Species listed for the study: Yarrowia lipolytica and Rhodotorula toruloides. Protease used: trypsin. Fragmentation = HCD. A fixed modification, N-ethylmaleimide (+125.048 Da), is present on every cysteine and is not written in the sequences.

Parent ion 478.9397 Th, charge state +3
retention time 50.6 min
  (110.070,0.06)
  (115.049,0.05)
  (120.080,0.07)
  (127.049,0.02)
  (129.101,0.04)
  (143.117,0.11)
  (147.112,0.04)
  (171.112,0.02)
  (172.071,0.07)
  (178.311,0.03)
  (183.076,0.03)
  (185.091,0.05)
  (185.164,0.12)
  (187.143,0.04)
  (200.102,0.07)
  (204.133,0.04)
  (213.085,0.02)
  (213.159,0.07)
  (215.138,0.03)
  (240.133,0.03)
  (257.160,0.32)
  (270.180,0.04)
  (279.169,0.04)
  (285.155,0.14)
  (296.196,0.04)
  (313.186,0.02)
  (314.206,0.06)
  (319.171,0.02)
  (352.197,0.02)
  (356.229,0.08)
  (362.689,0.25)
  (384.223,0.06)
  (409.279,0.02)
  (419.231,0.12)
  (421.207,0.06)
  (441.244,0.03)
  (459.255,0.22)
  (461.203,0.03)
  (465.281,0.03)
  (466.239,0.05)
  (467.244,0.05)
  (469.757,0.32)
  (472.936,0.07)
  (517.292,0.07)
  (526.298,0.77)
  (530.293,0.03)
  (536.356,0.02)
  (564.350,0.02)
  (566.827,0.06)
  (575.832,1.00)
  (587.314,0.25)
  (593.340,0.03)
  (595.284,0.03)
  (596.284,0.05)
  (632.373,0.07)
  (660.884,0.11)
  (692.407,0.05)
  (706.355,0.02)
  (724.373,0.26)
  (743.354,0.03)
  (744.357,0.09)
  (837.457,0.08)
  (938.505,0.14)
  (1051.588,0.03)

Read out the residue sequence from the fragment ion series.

The 3+ precursor ion, m/z 478.9397, has neutral mass 1433.797 Da.

Starting from water plus a proton (19.018), the y series reads from the C-terminus:
y1 147.112: +128.094 = K
y2 204.133: +57.021 = G
y 459.255: +255.122 = a gap (residues unknown)
y 530.293: +71.038 = A
y 587.314: +57.021 = G
y 724.373: +137.059 = H
y 837.457: +113.084 = L/I
y 938.505: +101.048 = T
y 1051.588: +113.083 = L/I
What remains between the final y ion and the whole peptide (MH+)? 383.22 = a gap (residues unknown)

The b-ion series, read from the N-terminus, with a start of 1.007 (one proton):
b 115.049: +114.042 = possibly N, or G + G
b 172.071: +57.022 = G
b 285.155: +113.084 = L/I
b 384.223: +99.068 = V

Combined: <114.042>GLVLTLHGA<255.122>GK. These steps give only the mass of each gap. L stands for leucine or isoleucine, which have the same mass.

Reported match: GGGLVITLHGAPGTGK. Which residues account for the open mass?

114.042 = GG (calculated 114.043)
255.122 = PGT (calculated 255.122)
Its calculated mass is 1433.799 Da, and the precursor gives 1433.797.

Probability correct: 0.99
Marked peaks: y1 = 147.112, y2 = 204.133, y5 = 459.255, y6 = 530.293, y7 = 587.314, y8 = 724.373, y8++ = 362.689, y9 = 837.457, y9++ = 419.231, y10 = 938.505, y10++ = 469.757, y11 = 1051.588, y11++ = 526.298, y12++ = 575.832, y13++ = 632.373, y14++ = 660.884, b2 = 115.049, b3 = 172.071, b4 = 285.155, b5 = 384.223, y1-H2O = 129.101, y5-H2O = 441.244, y8-H2O = 706.355, y11-H2O++ = 517.292, y12-H2O++ = 566.827, a4 = 257.160, a5 = 356.229, precursor-H2O+++ = 472.936, internal-GL-CO = 143.117, internal-GL = 171.112, internal-LV-CO = 185.164, internal-IT-CO = 187.143, internal-LV = 213.159, internal-IT = 215.138, internal-GLV = 270.180, internal-VIT-H2O = 296.196, internal-VIT = 314.206, internal-TLH = 352.197, internal-ITLH = 465.281, imm H = 110.070